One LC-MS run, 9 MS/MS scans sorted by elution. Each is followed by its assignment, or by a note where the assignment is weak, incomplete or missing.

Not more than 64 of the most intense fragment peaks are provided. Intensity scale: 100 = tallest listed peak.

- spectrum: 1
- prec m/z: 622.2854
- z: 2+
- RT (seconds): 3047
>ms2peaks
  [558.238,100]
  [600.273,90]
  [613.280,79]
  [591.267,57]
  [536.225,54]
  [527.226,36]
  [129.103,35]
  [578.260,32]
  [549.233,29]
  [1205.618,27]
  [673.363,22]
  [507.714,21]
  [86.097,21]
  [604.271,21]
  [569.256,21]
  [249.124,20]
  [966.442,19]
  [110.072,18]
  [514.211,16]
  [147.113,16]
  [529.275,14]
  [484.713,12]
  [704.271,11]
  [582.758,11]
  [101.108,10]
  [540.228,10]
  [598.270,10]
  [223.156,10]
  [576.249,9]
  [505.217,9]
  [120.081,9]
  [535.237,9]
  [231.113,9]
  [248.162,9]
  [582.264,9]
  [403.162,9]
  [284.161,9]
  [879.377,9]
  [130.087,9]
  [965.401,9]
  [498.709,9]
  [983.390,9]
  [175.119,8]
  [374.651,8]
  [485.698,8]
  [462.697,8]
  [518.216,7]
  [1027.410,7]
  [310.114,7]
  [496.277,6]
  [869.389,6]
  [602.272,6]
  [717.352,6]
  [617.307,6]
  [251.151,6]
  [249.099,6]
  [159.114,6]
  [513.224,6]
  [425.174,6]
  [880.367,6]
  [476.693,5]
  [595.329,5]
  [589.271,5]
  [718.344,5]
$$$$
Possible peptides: not identified
Measured neutral mass: 1242.556 Da

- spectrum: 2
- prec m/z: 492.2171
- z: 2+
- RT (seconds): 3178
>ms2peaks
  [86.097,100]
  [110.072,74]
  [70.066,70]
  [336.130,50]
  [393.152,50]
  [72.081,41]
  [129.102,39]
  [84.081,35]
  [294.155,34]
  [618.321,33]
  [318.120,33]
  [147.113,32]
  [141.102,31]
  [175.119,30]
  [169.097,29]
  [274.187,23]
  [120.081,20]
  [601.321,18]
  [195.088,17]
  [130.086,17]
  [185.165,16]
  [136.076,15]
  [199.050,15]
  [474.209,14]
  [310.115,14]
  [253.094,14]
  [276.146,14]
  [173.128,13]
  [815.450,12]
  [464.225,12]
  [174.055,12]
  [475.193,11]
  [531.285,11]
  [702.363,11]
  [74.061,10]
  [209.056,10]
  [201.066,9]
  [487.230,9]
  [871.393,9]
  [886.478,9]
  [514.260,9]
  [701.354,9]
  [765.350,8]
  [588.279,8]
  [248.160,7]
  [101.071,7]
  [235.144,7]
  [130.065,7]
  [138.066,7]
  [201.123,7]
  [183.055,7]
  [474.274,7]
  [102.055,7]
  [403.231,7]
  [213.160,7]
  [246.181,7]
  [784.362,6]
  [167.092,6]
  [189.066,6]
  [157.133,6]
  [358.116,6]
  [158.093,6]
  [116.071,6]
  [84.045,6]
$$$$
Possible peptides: unidentified
Measured neutral mass: 982.420 Da

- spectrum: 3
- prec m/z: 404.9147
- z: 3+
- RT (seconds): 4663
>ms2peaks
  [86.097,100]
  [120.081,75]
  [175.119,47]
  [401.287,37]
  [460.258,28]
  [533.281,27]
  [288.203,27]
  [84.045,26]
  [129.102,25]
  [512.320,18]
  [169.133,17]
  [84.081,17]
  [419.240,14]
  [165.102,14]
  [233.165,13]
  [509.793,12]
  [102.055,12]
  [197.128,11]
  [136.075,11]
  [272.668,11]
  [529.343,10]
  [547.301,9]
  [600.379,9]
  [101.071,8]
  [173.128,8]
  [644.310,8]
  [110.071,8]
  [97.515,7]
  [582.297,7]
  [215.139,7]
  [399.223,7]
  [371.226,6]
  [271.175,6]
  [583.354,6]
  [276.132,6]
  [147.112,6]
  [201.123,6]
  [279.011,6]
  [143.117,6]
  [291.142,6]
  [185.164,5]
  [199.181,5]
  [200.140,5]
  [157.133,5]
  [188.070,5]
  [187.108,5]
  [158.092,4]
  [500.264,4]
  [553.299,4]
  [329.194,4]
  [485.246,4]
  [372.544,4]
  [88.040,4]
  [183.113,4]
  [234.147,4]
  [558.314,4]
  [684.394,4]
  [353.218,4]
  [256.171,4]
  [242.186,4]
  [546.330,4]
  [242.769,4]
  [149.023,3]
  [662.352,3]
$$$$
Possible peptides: {"LKEIEAQILR": "very strong"}
Calculated mass: 1211.7238 Da
Measured neutral mass: 1211.722 Da
Residues the ladder does not order: L1-K2, I4-E5
Interpreted peaks: y1 (175.119), y2 (288.203), y3 (401.287), y4 (529.343), y5 (600.379), b2 (242.186), b3 (371.226), b6 (684.394), y1-NH3 (158.092), y2-NH3 (271.175), y4-NH3 (512.320), y5-NH3 (583.354), b3-H2O (353.218), b4-NH3²⁺ (234.147), immonium E-H2O (84.045), immonium K-NH3 (84.081), immonium L/I (86.097), immonium Q (101.071), immonium E (102.055)

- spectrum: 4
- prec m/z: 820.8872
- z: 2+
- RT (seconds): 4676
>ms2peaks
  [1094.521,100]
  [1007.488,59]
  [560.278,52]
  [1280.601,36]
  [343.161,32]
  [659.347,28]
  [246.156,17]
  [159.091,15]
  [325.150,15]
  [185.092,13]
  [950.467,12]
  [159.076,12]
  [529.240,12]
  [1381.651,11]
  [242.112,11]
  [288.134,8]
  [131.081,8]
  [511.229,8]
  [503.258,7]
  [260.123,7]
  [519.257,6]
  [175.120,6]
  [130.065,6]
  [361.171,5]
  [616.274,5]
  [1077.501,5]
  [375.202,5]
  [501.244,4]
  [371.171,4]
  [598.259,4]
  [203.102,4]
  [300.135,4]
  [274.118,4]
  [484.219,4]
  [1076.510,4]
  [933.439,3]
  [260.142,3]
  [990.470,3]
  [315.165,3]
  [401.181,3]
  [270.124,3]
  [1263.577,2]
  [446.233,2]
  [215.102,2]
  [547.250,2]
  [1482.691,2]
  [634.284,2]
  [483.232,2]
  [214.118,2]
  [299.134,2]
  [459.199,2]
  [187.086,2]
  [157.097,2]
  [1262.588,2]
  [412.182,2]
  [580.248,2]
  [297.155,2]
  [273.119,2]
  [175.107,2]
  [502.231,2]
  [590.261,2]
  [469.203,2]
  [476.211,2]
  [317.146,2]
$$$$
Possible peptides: no confident match
Measured neutral mass: 1639.760 Da

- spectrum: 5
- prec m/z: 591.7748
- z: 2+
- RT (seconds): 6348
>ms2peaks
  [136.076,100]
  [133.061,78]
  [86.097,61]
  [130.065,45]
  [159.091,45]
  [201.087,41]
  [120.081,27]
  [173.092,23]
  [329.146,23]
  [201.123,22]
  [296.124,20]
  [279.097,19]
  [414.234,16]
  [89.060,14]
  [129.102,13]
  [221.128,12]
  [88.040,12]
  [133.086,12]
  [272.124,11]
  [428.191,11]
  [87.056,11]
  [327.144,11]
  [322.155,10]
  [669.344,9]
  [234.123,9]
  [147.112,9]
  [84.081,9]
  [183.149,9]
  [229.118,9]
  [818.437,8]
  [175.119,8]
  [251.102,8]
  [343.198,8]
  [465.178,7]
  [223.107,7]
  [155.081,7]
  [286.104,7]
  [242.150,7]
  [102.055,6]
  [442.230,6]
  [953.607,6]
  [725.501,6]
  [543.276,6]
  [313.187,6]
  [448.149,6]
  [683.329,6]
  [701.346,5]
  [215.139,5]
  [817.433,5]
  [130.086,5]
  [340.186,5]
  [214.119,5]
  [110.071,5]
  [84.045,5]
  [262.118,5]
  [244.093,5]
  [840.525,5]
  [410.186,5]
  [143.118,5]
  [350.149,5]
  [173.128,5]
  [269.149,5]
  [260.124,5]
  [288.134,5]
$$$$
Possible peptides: unassigned
Measured neutral mass: 1181.535 Da

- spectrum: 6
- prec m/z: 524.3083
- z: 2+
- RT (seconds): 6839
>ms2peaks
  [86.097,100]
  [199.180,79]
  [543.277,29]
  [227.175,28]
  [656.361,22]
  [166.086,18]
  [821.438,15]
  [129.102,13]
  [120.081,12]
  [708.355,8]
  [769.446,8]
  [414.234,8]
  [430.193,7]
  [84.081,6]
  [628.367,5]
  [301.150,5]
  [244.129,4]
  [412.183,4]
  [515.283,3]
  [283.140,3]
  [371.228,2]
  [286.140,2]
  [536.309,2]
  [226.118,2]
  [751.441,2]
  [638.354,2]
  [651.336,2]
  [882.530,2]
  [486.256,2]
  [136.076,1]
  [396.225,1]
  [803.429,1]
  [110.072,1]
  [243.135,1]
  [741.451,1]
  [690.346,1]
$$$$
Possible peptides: not identified
Measured neutral mass: 1046.602 Da

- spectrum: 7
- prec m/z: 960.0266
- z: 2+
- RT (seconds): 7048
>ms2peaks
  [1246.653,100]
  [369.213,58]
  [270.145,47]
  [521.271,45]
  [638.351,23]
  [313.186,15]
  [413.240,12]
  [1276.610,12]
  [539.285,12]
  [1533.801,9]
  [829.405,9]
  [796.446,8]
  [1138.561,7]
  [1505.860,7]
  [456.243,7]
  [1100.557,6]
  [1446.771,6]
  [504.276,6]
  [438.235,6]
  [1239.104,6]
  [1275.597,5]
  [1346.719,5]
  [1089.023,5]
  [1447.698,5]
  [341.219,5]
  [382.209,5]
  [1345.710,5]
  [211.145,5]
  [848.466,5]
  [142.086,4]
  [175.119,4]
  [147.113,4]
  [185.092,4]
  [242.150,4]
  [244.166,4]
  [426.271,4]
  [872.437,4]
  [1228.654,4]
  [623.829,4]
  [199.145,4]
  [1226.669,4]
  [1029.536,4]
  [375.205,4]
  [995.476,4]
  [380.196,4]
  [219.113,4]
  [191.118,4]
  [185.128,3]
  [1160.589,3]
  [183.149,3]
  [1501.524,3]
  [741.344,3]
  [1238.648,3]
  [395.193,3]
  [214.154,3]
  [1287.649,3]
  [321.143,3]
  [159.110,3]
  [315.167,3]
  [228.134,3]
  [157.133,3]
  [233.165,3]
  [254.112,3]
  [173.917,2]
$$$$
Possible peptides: no reliable match
Measured neutral mass: 1918.039 Da

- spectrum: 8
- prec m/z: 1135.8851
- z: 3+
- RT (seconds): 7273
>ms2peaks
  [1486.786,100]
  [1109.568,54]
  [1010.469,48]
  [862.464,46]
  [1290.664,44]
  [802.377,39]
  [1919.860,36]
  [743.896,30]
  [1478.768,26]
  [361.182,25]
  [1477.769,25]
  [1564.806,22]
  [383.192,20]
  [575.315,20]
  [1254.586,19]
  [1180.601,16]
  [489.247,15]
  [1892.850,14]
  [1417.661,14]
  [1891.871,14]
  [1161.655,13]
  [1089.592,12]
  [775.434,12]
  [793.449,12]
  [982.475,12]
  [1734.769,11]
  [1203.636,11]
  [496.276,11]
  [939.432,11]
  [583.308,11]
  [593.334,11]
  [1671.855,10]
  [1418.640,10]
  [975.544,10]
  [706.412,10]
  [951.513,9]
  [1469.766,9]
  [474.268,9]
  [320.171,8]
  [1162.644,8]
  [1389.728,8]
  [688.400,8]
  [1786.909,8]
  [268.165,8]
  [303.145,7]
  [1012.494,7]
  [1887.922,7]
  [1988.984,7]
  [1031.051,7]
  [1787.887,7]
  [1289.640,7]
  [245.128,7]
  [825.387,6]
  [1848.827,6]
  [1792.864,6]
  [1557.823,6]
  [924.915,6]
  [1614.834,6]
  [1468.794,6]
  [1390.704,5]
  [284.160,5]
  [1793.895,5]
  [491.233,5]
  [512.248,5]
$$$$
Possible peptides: no confident match
Measured neutral mass: 3404.633 Da

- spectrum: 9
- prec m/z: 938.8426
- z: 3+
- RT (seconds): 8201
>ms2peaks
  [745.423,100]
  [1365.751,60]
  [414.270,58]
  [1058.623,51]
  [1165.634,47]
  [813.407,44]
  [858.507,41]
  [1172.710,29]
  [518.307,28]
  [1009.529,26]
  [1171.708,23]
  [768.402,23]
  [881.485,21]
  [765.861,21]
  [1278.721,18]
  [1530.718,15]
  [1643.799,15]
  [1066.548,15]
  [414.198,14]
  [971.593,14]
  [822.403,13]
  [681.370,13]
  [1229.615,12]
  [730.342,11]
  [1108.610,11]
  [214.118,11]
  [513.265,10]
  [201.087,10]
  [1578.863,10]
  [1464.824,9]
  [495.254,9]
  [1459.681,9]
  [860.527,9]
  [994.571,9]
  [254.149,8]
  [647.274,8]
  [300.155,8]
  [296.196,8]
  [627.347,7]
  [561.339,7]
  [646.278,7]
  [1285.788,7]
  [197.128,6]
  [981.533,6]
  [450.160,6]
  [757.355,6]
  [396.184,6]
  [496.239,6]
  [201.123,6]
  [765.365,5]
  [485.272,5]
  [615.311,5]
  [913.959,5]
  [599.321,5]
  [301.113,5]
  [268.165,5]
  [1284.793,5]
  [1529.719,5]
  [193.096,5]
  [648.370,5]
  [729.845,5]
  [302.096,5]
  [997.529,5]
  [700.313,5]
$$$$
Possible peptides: no confident match
Measured neutral mass: 2813.506 Da
Several fragments fit a peptide of similar m/z: ILREDGEPVGYNDALISILPSFPGIK/3 at m/z 938.51, with y4 (414.270), y5 (561.339), b5 (627.347), y6 (648.370), y7 (745.423), b7 (813.407), y8 (858.507), y9 (971.593), b9 (1009.529), y10 (1058.623), b10 (1066.548), y11 (1171.708), b11 (1229.615), y12 (1284.793), b14 (1529.719)

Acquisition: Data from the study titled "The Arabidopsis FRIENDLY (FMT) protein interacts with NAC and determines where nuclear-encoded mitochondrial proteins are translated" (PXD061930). In terms of species, the sample is from Arabidopsis thaliana. The study asks which proteins are near the Arabidopsis FRIENDLY (FMT) protein during translation, using TurboID proximity labelling. Seedlings expressing Turbo-FMT or the Turbo-YFP control were labelled with biotin, with or without prior cycloheximide to block translation. Biotinylated proteins were purified and identified by LC-MS/MS. Recorded for this sample: material: seedlings; time: 8 days growth, 6 h biotin labelling; medium: liquid medium; extract: streptavidin-purified biotinylated proteins, on-bead trypsin digest. Peptides were generated by digestion with trypsin. Acquisition instrument: Q Exactive Plus.